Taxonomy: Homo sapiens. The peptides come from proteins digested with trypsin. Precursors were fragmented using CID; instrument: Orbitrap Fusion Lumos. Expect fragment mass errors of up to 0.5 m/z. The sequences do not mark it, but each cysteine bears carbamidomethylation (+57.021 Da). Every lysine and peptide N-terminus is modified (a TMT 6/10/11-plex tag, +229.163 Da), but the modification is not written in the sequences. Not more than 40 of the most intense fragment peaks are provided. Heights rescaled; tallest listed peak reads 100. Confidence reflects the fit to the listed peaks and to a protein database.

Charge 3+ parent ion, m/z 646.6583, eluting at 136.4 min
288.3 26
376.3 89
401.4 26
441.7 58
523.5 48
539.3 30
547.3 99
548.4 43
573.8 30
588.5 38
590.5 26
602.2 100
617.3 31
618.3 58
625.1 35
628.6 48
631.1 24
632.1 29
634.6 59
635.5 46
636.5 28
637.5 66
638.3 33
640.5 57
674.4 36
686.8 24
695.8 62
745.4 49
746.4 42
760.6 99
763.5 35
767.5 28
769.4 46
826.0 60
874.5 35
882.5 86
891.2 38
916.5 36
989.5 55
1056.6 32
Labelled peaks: [(288.3, "y2 +LR"), (401.4, "y3 +L"), (763.5, "y6 +NTF"), (674.4, "b4"), (745.4, "b5 +A"), (874.5, "b6 +E"), (989.5, "b7 +D"), (588.5, "b8^2+ +W"), (695.8, "b10^2+ +NT"), (769.4, "b11^2+ +F"), (826.0, "b12^2+ +L"), (882.5, "b13^2+ +L"), (686.8, "b10-H2O^2+"), (760.6, "b11-H2O^2+")]
Candidate sequences:
- SPEMAEDWNTFLLR (99%)
Modifications: only the fixed ones; Theoretical neutral mass: 1936.9556 Da; Error: -1.3 ppm; Share of listed intensity explained: 36%; Backbone bonds with an ion: 9 of 13; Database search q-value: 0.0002; From protein: Transmembrane protein 248 (TMEM248, Q9NWD8)